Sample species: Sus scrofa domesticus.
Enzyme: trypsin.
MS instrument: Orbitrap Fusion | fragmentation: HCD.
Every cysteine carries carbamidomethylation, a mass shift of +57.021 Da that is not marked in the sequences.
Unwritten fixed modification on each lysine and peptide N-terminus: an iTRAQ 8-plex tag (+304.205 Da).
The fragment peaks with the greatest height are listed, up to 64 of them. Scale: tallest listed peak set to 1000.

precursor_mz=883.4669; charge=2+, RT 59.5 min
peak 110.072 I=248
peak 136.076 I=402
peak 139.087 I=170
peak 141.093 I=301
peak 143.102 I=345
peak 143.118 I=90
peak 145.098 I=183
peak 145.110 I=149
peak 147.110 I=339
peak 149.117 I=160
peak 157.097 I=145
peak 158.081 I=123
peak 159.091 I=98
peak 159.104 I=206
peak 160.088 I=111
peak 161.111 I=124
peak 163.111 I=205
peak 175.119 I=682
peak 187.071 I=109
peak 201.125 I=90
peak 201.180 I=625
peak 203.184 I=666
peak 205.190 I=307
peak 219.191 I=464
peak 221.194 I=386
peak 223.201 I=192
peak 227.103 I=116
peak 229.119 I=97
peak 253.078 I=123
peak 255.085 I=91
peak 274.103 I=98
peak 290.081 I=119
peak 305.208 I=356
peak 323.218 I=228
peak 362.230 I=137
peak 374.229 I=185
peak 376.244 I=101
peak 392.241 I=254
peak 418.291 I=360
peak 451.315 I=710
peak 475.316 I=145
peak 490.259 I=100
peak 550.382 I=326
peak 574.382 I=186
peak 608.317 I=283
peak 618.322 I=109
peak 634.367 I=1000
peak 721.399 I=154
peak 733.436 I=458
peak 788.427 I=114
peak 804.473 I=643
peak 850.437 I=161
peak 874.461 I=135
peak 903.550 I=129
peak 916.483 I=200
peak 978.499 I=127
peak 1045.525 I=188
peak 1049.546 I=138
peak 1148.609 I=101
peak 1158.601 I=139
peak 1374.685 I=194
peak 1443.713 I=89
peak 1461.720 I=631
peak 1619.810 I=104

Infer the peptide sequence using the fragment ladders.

Taking the precursor at m/z 883.4669 with its charge of 2+, we get a neutral mass of 1764.919 Da.

Reading from the C-terminal end, the y series starts at water plus a proton (19.018):
y1 175.119: +156.101 = R
y? 490.259: +315.140 = a mass that would fit E + W
y? 618.322: +128.063 = Q
y? 788.427: +170.105 = a mass that would fit A + V, or G + L/I
y? 916.483: +128.056 = Q
y? 1045.525: +129.042 = E
y? 1158.601: +113.076 = L/I
y? 1374.685: +216.084 = a mass that would fit D + T, or E + S
Delta mass, final y ion to intact peptide (MH+): 391.24 = S with the terminal +304.21

b ions read from the N-terminal end; the starting point is a proton (1.007):
b1 392.241: +391.234 = S with the terminal +304.21
b3 608.317: +216.076 = a mass that would fit D + T, or E + S
b4 721.399: +113.082 = L/I
b5 850.437: +129.038 = E
b6 978.499: +128.062 = Q
b7 1049.546: +71.047 = A
b8 1148.609: +99.063 = V

Putting the steps together: S<216.076>LEQAVQ<315.140>R. This is not a full sequence. Mass does not tell L from I, so L stands for either.

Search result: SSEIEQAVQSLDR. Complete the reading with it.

216.076 = SE (calculated 216.075)
315.140 = SLD (calculated 315.143)
Total: 1764.916 Da calculated, 1764.919 Da from the precursor.

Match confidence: almost certain
Explained peaks: y1 (175.119); b3 (608.317); b1 (392.241); y8 (916.483); y12 (1374.685); y9 (1045.525); b5 (850.437); b4 (721.399); y10 (1158.601); b7 (1049.546); prec-H2O++ (874.461); b6 (978.499); y7 (788.427); y5 (618.322); b8 (1148.609); y4 (490.259)